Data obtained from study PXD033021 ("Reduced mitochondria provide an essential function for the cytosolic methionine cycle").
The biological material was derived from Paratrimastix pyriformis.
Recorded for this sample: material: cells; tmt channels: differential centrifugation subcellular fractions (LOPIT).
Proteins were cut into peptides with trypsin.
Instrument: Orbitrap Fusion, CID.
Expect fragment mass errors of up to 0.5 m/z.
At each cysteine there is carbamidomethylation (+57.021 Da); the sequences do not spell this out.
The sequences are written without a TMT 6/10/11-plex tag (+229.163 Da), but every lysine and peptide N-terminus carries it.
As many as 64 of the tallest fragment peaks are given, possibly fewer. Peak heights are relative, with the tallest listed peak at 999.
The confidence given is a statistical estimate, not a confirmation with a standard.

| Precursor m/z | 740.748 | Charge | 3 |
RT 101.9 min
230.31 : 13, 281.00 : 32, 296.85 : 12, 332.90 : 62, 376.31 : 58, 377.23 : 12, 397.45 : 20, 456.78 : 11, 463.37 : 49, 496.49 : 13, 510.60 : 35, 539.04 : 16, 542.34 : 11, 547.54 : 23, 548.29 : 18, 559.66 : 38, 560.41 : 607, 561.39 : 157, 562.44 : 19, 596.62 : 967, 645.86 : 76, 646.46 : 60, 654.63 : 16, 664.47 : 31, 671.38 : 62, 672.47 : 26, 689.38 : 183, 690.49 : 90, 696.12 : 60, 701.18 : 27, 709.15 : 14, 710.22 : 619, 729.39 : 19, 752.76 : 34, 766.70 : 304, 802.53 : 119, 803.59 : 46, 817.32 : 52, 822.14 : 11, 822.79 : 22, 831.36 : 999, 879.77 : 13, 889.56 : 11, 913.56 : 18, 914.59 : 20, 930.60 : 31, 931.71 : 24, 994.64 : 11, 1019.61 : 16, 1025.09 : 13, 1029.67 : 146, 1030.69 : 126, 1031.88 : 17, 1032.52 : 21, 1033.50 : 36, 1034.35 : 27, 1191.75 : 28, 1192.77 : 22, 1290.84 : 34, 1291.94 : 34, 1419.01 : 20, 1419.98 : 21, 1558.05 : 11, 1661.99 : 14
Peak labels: 376.31 y1, 463.37 y2, 560.41 y3, 281.00 y3^2, 689.38 y4, 802.53 y5, 930.60 y6, 1029.67 y7, 664.47 b3, 332.90 b3^2, 397.45 b4^2, 1019.61 b6, 510.60 b6^2, 1191.75 b8, 596.62 b8^2, 1290.84 b9, 645.86 b9^2, 710.22 b10^2, 766.70 b11^2, 831.36 b12^2, 671.38 y4-H2O, 377.23 y1 iso1, 561.39 y3 iso1, 690.49 y4 iso1, 803.59 y5 iso1, 1192.77 b8 iso1, 1291.94 b9 iso1
Peptide call: YRDELLGDVQIEPSK
Chance of being right: 0.99
Modified residues: only the fixed ones
Monoisotopic mass: 2219.2203 Da
Cleavages seen: 10 of 14
Stretches of unproven order: Y1-D3, G7-D8